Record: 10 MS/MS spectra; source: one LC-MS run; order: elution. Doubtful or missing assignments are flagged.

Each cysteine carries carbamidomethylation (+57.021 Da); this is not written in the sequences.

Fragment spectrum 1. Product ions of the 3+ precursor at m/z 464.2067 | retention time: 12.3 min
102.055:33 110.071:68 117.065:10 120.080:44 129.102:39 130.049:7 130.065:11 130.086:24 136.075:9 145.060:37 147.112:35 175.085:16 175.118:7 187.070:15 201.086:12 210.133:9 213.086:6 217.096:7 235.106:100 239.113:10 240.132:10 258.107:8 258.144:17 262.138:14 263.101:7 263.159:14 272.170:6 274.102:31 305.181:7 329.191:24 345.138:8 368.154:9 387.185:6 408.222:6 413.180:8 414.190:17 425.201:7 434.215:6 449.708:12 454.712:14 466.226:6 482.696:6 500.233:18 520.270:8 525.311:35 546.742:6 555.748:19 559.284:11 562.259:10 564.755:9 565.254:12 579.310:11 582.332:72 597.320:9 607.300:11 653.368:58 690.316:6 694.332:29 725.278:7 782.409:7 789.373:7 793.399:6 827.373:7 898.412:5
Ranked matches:
  DFETAHQHYDK, probability 0.99
PTMs: none | Chemical formula: C61H83N17O21 | Monoisotopic mass: 1389.5949 Da | Share of listed intensity explained: 45%
Peak annotations:
102.055 33 immonium E
110.071 68 immonium H
117.065 10 ?
120.080 44 immonium F
129.102 39 y1-H2O
130.049 7 ?
130.065 11 ?
130.086 24 y1-NH3
136.075 9 immonium Y
145.060 37 ?
147.112 35 y1
175.085 16 ?
175.118 7 ?
187.070 15 ?
201.086 12 ?
210.133 9 ?
213.086 6 ?
217.096 7 ?
235.106 100 a2
239.113 10 ?
240.132 10 ?
258.107 8 ?
258.144 17 ?
262.138 14 y2
263.101 7 b2
263.159 14 ?
272.170 6 ?
274.102 31 ?
305.181 7 ?
329.191 24 ?
345.138 8 ?
368.154 9 ?
387.185 6 ?
408.222 6 ?
413.180 8 ?
414.190 17 y6++
425.201 7 y3
434.215 6 ?
449.708 12 y7++
454.712 14 ?
466.226 6 ?
482.696 6 ?
500.233 18 y8++
520.270 8 ?
525.311 35 ?
546.742 6 ?
555.748 19 y9-H2O++
559.284 11 ?
562.259 10 y4
564.755 9 y9++
565.254 12 y9++ 13C
579.310 11 ?
582.332 72 ?
597.320 9 ?
607.300 11 ?
653.368 58 ?
690.316 6 y5
694.332 29 ?
725.278 7 ?
782.409 7 ?
789.373 7 ?
793.399 6 ?
827.373 7 y6
898.412 5 y7
Another precursor seems to contribute: EKEPLVSSTNTGK (3+, m/z 463.91): b2 258.144, y3 305.181, b3 387.185, y5 520.270, b5 597.320, y6 607.300, y7 694.332, y8 793.399

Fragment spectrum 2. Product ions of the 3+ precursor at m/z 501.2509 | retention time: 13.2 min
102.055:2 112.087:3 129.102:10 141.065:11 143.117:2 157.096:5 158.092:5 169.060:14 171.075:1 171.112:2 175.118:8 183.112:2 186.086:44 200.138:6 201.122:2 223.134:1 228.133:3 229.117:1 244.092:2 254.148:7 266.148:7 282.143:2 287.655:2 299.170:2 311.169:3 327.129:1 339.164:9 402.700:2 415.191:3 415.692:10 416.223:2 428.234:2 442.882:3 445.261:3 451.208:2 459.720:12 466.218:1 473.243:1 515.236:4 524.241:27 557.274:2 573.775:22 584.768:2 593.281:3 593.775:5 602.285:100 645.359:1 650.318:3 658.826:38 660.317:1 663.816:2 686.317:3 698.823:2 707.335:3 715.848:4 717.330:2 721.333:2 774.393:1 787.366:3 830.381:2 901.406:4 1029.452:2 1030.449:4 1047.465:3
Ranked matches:
  NALRIM(ox)DPEGVDR, probability 0.75
Peak annotations:
102.055 2 immonium E
112.087 3 immonium R-NH3
129.102 10 internal GV-CO
141.065 11 ?
143.117 2 ?
157.096 5 internal GV
158.092 5 a2
169.060 14 b2-NH3
171.075 1 ?
171.112 2 ?
175.118 8 y1
183.112 2 ?
186.086 44 b2
200.138 6 ?
201.122 2 ?
223.134 1 ?
228.133 3 ?
229.117 1 ?
244.092 2 ?
254.148 7 ?
266.148 7 ?
282.143 2 b3-NH3
287.655 2 ?
299.170 2 b3
311.169 3 ?
327.129 1 ?
339.164 9 ?
402.700 2 ?
415.191 3 ?
415.692 10 ?
416.223 2 ?
428.234 2 ?
442.882 3 ?
445.261 3 ?
451.208 2 ?
459.720 12 ?
466.218 1 ?
473.243 1 ?
515.236 4 y9-H2O++
524.241 27 y9++
557.274 2 b10++
573.775 22 ?
584.768 2 ?
593.281 3 y10-H2O++
593.775 5 y10-NH3++
602.285 100 y10++
645.359 1 ?
650.318 3 y11-NH3++
658.826 38 y11++
660.317 1 ?
663.816 2 ?
686.317 3 ?
698.823 2 ?
707.335 3 ?
715.848 4 ?
717.330 2 ?
721.333 2 ?
774.393 1 ?
787.366 3 y7
830.381 2 ?
901.406 4 ?
1029.452 2 y9-H2O
1030.449 4 y9-NH3
1047.465 3 y9

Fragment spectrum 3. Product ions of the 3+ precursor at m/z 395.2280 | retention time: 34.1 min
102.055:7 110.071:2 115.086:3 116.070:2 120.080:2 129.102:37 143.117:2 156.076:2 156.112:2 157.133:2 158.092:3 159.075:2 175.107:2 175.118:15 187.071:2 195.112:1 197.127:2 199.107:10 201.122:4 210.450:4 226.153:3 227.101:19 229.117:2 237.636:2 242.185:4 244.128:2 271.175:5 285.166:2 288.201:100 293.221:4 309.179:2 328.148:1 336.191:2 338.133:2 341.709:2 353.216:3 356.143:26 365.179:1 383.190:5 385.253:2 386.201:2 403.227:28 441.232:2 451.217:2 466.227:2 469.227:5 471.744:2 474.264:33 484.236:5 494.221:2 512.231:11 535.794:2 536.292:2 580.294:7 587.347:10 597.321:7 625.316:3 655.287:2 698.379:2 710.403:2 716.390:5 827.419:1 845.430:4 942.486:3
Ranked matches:
  LKPEELADLR, probability 0.99
PTMs: none | Chemical formula: C52H90N14O17 | Monoisotopic mass: 1182.6608 Da | Share of listed intensity explained: 75%
Peak annotations:
102.055 7 immonium E
110.071 2 ?
115.086 3 ?
116.070 2 ?
120.080 2 ?
129.102 37 ?
143.117 2 ?
156.076 2 ?
156.112 2 ?
157.133 2 ?
158.092 3 y1-NH3
159.075 2 internal AD-CO
175.107 2 ?
175.118 15 y1
187.071 2 internal AD
195.112 1 ?
197.127 2 ?
199.107 10 internal PE-CO
201.122 4 internal DL-CO
210.450 4 ?
226.153 3 internal KP
227.101 19 internal PE
229.117 2 internal DL
237.636 2 y4++
242.185 4 b2
244.128 2 ?
271.175 5 y2-NH3
285.166 2 ?
288.201 100 y2
293.221 4 ?
309.179 2 ?
328.148 1 ?
336.191 2 ?
338.133 2 internal PEE-H2O
341.709 2 ?
353.216 3 ?
356.143 26 internal PEE
365.179 1 ?
383.190 5 ?
385.253 2 ?
386.201 2 y3-NH3
403.227 28 y3
441.232 2 ?
451.217 2 ?
466.227 2 ?
469.227 5 internal PEEL
471.744 2 y8++
474.264 33 y4
484.236 5 internal KPEE
494.221 2 ?
512.231 11 ?
535.794 2 y9++
536.292 2 y9++ 13C
580.294 7 b5-NH3
587.347 10 y5
597.321 7 b5
625.316 3 ?
655.287 2 internal PEELAD
698.379 2 y6-H2O
710.403 2 b6
716.390 5 y6
827.419 1 y7-H2O
845.430 4 y7
942.486 3 y8

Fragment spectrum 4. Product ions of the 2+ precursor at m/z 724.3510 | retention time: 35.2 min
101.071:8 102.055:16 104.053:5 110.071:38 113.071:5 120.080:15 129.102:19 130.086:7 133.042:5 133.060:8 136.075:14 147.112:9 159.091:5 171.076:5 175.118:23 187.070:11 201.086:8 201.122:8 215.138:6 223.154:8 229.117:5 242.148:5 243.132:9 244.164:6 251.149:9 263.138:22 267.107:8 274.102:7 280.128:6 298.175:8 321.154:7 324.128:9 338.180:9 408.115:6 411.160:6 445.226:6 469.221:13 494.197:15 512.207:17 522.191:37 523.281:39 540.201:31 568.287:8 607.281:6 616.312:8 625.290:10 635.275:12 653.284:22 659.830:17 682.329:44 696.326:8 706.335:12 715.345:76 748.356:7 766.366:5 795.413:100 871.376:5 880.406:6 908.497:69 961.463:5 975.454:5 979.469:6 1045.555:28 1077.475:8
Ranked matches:
  ESGEHIINVMYR, probability 0.99
PTMs: none | Chemical formula: C62H98N18O20S | Monoisotopic mass: 1446.6925 Da | Share of listed intensity explained: 75%
Peak annotations:
101.071 8 ?
102.055 16 a1
104.053 5 immonium M
110.071 38 immonium H
113.071 5 ?
120.080 15 ?
129.102 19 ?
130.086 7 ?
133.042 5 ?
133.060 8 ?
136.075 14 immonium Y
147.112 9 ?
159.091 5 ?
171.076 5 ?
175.118 23 y1
187.070 11 internal GE
201.086 8 ?
201.122 8 ?
215.138 6 ?
223.154 8 internal HI-CO
229.117 5 ?
242.148 5 ?
243.132 9 ?
244.164 6 ?
251.149 9 internal HI
263.138 22 ?
267.107 8 internal EH
274.102 7 b3
280.128 6 ?
298.175 8 ?
321.154 7 y2-NH3
324.128 9 internal GEH
338.180 9 y2
408.115 6 ?
411.160 6 internal SGEH
445.226 6 ?
469.221 13 y3
494.197 15 ?
512.207 17 a5
522.191 37 b5-H2O
523.281 39 y8++
540.201 31 b5
568.287 8 y4
607.281 6 ?
616.312 8 y10++
625.290 10 a6
635.275 12 b6-H2O
653.284 22 b6
659.830 17 y11++
682.329 44 y5
696.326 8 ?
706.335 12 ?
715.345 76 p-H2O++
748.356 7 b7-H2O
766.366 5 b7
795.413 100 y6
871.376 5 ?
880.406 6 b8
908.497 69 y7
961.463 5 b9-H2O
975.454 5 ?
979.469 6 b9
1045.555 28 y8
1077.475 8 ?

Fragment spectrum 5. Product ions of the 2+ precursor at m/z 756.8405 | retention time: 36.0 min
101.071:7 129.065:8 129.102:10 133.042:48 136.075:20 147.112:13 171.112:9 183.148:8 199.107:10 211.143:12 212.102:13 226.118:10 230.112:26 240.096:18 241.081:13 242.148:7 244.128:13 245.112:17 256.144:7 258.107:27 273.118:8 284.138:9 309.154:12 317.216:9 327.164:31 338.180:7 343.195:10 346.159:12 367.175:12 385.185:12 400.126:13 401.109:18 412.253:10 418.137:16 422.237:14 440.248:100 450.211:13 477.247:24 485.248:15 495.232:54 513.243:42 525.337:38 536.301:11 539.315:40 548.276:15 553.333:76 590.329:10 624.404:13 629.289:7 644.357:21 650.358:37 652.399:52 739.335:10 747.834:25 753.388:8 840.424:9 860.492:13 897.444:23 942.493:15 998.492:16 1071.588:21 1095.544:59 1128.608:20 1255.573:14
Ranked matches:
  QECPTGSYICGLK, probability 0.90
PTMs: only the fixed ones | Chemical formula: C63H101N17O22S2 | Monoisotopic mass: 1511.6749 Da | Share of listed intensity explained: 34%
Peak annotations:
101.071 7 a1
129.065 8 ?
129.102 10 y1-H2O
133.042 48 immonium C(cam)
136.075 20 immonium Y
147.112 13 y1
171.112 9 ?
183.148 8 ?
199.107 10 ?
211.143 12 ?
212.102 13 ?
226.118 10 ?
230.112 26 a2
240.096 18 b2-H2O
241.081 13 b2-NH3
242.148 7 ?
244.128 13 ?
245.112 17 ?
256.144 7 ?
258.107 27 b2
273.118 8 ?
284.138 9 ?
309.154 12 ?
317.216 9 y3
327.164 31 ?
338.180 7 ?
343.195 10 ?
346.159 12 ?
367.175 12 ?
385.185 12 ?
400.126 13 b3-H2O
401.109 18 b3-NH3
412.253 10 ?
418.137 16 b3
422.237 14 ?
440.248 100 ?
450.211 13 ?
477.247 24 y4
485.248 15 ?
495.232 54 ?
513.243 42 ?
525.337 38 ?
536.301 11 ?
539.315 40 ?
548.276 15 y10++
553.333 76 ?
590.329 10 y5
624.404 13 ?
629.289 7 ?
644.357 21 ?
650.358 37 ?
652.399 52 ?
739.335 10 ?
747.834 25 p-H2O++
753.388 8 y6
840.424 9 y7
860.492 13 ?
897.444 23 y8
942.493 15 ?
998.492 16 y9
1071.588 21 ?
1095.544 59 y10
1128.608 20 ?
1255.573 14 y11

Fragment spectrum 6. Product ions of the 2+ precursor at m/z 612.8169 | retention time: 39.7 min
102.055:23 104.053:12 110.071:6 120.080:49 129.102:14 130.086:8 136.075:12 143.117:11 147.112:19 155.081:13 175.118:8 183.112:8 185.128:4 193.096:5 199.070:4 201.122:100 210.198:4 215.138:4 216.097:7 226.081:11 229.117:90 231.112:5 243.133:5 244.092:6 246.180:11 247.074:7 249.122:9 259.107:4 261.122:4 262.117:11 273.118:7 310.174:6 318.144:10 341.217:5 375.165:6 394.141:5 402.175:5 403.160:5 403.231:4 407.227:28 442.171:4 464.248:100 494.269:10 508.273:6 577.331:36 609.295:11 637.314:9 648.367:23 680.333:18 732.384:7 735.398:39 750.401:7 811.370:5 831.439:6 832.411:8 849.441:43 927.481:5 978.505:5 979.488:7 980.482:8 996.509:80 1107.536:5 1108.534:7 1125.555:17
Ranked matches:
  VEFNSAIGPYK, probability 0.99
PTMs: none | Chemical formula: C57H85N13O17 | Monoisotopic mass: 1223.6186 Da | Share of listed intensity explained: 76%
Peak annotations:
102.055 23 immonium E
104.053 12 ?
110.071 6 ?
120.080 49 immonium F
129.102 14 y1-H2O
130.086 8 y1-NH3
136.075 12 immonium Y
143.117 11 ?
147.112 19 y1
155.081 13 internal GP
175.118 8 ?
183.112 8 ?
185.128 4 internal AI
193.096 5 ?
199.070 4 ?
201.122 100 a2
210.198 4 ?
215.138 4 ?
216.097 7 ?
226.081 11 ?
229.117 90 b2
231.112 5 ?
243.133 5 ?
244.092 6 ?
246.180 11 ?
247.074 7 ?
249.122 9 ?
259.107 4 ?
261.122 4 internal PY
262.117 11 internal FN
273.118 7 internal NSA
310.174 6 y2
318.144 10 internal GPY
341.217 5 ?
375.165 6 ?
394.141 5 ?
402.175 5 ?
403.160 5 ?
403.231 4 ?
407.227 28 y3
442.171 4 ?
464.248 100 y4
494.269 10 ?
508.273 6 ?
577.331 36 y5
609.295 11 ?
637.314 9 ?
648.367 23 y6
680.333 18 ?
732.384 7 ?
735.398 39 y7
750.401 7 ?
811.370 5 ?
831.439 6 y8-H2O
832.411 8 y8-NH3
849.441 43 y8
927.481 5 ?
978.505 5 y9-H2O
979.488 7 y9-NH3
980.482 8 ?
996.509 80 y9
1107.536 5 y10-H2O
1108.534 7 y10-NH3
1125.555 17 y10

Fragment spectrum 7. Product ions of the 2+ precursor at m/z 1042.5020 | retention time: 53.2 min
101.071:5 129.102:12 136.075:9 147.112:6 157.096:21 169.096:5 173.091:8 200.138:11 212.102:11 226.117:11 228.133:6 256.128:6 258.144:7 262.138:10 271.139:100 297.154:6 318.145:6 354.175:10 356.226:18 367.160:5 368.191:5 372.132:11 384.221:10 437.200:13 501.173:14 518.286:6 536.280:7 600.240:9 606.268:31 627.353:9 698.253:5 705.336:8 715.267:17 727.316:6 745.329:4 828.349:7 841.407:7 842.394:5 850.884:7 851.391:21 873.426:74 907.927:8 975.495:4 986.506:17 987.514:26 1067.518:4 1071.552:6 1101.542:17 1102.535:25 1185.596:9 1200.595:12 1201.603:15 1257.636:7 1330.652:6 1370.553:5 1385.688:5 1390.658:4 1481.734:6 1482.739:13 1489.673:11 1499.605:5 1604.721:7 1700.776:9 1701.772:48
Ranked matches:
  GVNLPNCEVDLPAVSEQDK, probability 0.99
PTMs: only the fixed ones | Chemical formula: C87H142N24O33S | Monoisotopic mass: 2082.9892 Da | Share of listed intensity explained: 58%
Peak annotations:
101.071 5 immonium Q
129.102 12 a2
136.075 9 ?
147.112 6 y1
157.096 21 b2
169.096 5 internal PA
173.091 8 ?
200.138 11 internal NL-CO
212.102 11 internal PN
226.117 11 ?
228.133 6 internal NL
256.128 6 ?
258.144 7 internal AVS
262.138 10 y2
271.139 100 b3
297.154 6 ?
318.145 6 ?
354.175 10 ?
356.226 18 a4
367.160 5 ?
368.191 5 ?
372.132 11 internal PNC
384.221 10 b4
437.200 13 ?
501.173 14 internal PNCE
518.286 6 ?
536.280 7 ?
600.240 9 internal PNCEV
606.268 31 y5
627.353 9 ?
698.253 5 ?
705.336 8 y6
715.267 17 internal PNCEVD
727.316 6 ?
745.329 4 ?
828.349 7 ?
841.407 7 ?
842.394 5 ?
850.884 7 y15++
851.391 21 ?
873.426 74 y8
907.927 8 ?
975.495 4 ?
986.506 17 y9
987.514 26 ?
1067.518 4 ?
1071.552 6 ?
1101.542 17 y10
1102.535 25 ?
1185.596 9 ?
1200.595 12 y11
1201.603 15 y11 13C
1257.636 7 ?
1330.652 6 ?
1370.553 5 ?
1385.688 5 ?
1390.658 4 ?
1481.734 6 ?
1482.739 13 ?
1489.673 11 y13
1499.605 5 ?
1604.721 7 ?
1700.776 9 y15
1701.772 48 ?

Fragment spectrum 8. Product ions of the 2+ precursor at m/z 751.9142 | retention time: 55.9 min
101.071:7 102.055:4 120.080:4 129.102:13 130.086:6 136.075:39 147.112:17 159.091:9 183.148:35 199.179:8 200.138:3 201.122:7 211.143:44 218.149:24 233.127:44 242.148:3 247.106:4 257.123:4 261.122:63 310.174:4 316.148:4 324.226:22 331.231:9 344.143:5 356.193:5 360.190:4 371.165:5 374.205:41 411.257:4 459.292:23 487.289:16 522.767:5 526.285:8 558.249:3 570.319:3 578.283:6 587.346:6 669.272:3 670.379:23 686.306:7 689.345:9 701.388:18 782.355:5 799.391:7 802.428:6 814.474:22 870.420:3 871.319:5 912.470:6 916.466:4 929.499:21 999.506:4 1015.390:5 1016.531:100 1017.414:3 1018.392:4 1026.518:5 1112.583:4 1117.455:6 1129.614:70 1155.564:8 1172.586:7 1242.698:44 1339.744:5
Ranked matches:
  YPLLSDLNQQIAK, probability 0.99
PTMs: none | Chemical formula: C68H111N17O21 | Monoisotopic mass: 1501.8140 Da | Share of listed intensity explained: 89%
Peak annotations:
101.071 7 immonium Q
102.055 4 ?
120.080 4 ?
129.102 13 y1-H2O
130.086 6 y1-NH3
136.075 39 immonium Y
147.112 17 y1
159.091 9 ?
183.148 35 internal PL-CO
199.179 8 ?
200.138 3 y2-H2O
201.122 7 y2-NH3
211.143 44 internal PL
218.149 24 y2
233.127 44 a2
242.148 3 internal QI
247.106 4 ?
257.123 4 internal QQ
261.122 63 b2
310.174 4 ?
316.148 4 internal LSD
324.226 22 internal PLL
331.231 9 y3
344.143 5 ?
356.193 5 b3-H2O
360.190 4 ?
371.165 5 internal NQQ
374.205 41 b3
411.257 4 internal PLLS
459.292 23 y4
487.289 16 b4
522.767 5 ?
526.285 8 internal PLLSD
558.249 3 ?
570.319 3 y5-NH3
578.283 6 ?
587.346 6 y5
669.272 3 ?
670.379 23 y12++
686.306 7 ?
689.345 9 b6
701.388 18 y6
782.355 5 ?
799.391 7 ?
802.428 6 b7
814.474 22 y7
870.420 3 ?
871.319 5 ?
912.470 6 y8-NH3
916.466 4 b8
929.499 21 y8
999.506 4 y9-NH3
1015.390 5 ?
1016.531 100 y9
1017.414 3 ?
1018.392 4 ?
1026.518 5 b9-H2O
1112.583 4 y10-NH3
1117.455 6 ?
1129.614 70 y10
1155.564 8 b10-NH3
1172.586 7 b10
1242.698 44 y11
1339.744 5 y12

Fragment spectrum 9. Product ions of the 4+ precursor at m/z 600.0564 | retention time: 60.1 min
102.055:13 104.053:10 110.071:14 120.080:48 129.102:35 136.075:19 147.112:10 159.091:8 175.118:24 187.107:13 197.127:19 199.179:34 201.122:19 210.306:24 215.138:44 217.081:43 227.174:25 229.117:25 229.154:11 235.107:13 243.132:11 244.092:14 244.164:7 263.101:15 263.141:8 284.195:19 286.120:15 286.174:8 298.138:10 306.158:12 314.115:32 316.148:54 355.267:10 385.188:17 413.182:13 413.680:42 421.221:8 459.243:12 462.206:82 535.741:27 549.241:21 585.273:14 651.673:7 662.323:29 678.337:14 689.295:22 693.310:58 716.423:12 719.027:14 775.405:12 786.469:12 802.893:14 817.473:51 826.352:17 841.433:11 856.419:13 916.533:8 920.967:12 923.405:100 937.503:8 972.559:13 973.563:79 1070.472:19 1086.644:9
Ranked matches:
  EISDLKDQLAKDEHLLNEMR, probability 0.90
PTMs: none | Chemical formula: C101H169N29O36S | Monoisotopic mass: 2396.2006 Da | Share of listed intensity explained: 18%
Peak annotations:
102.055 13 a1
104.053 10 immonium M
110.071 14 immonium H
120.080 48 ?
129.102 35 ?
136.075 19 ?
147.112 10 ?
159.091 8 ?
175.118 24 y1
187.107 13 ?
197.127 19 ?
199.179 34 ?
201.122 19 ?
210.306 24 ?
215.138 44 a2
217.081 43 ?
227.174 25 ?
229.117 25 ?
229.154 11 ?
235.107 13 ?
243.132 11 b2
244.092 14 ?
244.164 7 ?
263.101 15 ?
263.141 8 ?
284.195 19 ?
286.120 15 ?
286.174 8 ?
298.138 10 ?
306.158 12 y2
314.115 32 ?
316.148 54 ?
355.267 10 ?
385.188 17 ?
413.182 13 ?
413.680 42 ?
421.221 8 ?
459.243 12 ?
462.206 82 ?
535.741 27 ?
549.241 21 y4
585.273 14 ?
651.673 7 y16+++
662.323 29 y5
678.337 14 y11++
689.295 22 ?
693.310 58 ?
716.423 12 ?
719.027 14 y18+++
775.405 12 y6
786.469 12 ?
802.893 14 b14-H2O++
817.473 51 ?
826.352 17 ?
841.433 11 ?
856.419 13 y14++
916.533 8 ?
920.967 12 ?
923.405 100 ?
937.503 8 ?
972.559 13 ?
973.563 79 ?
1070.472 19 ?
1086.644 9 ?

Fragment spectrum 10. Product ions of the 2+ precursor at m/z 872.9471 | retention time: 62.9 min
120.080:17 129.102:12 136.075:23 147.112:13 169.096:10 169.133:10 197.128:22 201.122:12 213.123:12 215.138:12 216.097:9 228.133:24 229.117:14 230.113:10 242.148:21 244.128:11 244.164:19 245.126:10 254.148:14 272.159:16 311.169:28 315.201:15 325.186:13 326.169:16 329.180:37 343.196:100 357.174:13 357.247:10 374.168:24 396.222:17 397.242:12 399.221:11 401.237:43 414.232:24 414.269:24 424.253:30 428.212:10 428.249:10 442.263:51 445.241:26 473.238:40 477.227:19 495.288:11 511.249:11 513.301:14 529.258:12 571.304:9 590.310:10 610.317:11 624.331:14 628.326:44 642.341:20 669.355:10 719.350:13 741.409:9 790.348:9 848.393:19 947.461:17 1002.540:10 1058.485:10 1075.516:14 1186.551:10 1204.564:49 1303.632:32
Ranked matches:
  INTLVEQVEELGSEGK, probability 0.90
PTMs: none | Chemical formula: C74H125N19O29 | Monoisotopic mass: 1743.8891 Da | Share of listed intensity explained: 37%
Peak annotations:
120.080 17 ?
129.102 12 y1-H2O
136.075 23 ?
147.112 13 y1
169.096 10 ?
169.133 10 ?
197.128 22 ?
201.122 12 ?
213.123 12 ?
215.138 12 ?
216.097 9 ?
228.133 24 b2
229.117 14 ?
230.113 10 ?
242.148 21 ?
244.128 11 ?
244.164 19 ?
245.126 10 ?
254.148 14 ?
272.159 16 ?
311.169 28 b3-H2O
315.201 15 ?
325.186 13 ?
326.169 16 ?
329.180 37 b3
343.196 100 ?
357.174 13 internal VEQ
357.247 10 ?
374.168 24 ?
396.222 17 ?
397.242 12 ?
399.221 11 ?
401.237 43 ?
414.232 24 ?
414.269 24 a4
424.253 30 b4-H2O
428.212 10 ?
428.249 10 internal NTLV
442.263 51 b4
445.241 26 ?
473.238 40 ?
477.227 19 y5
495.288 11 ?
511.249 11 ?
513.301 14 ?
529.258 12 y10-H2O++
571.304 9 ?
590.310 10 y6
610.317 11 ?
624.331 14 ?
628.326 44 ?
642.341 20 ?
669.355 10 ?
719.350 13 y7
741.409 9 ?
790.348 9 ?
848.393 19 y8
947.461 17 y9
1002.540 10 ?
1058.485 10 y10-NH3
1075.516 14 y10
1186.551 10 y11-H2O
1204.564 49 y11
1303.632 32 y12

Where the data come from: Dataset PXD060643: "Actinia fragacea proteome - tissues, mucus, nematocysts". Sample from Actinia fragacea. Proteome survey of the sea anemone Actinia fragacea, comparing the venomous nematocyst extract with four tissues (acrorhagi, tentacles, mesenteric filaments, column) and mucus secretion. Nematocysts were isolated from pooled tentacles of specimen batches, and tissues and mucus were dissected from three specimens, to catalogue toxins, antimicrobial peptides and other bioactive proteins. Sample conditions: extract: SDT buffer protein extract, trypsin digest. The peptides result from digestion with trypsin. MS instrument: Q Exactive HF.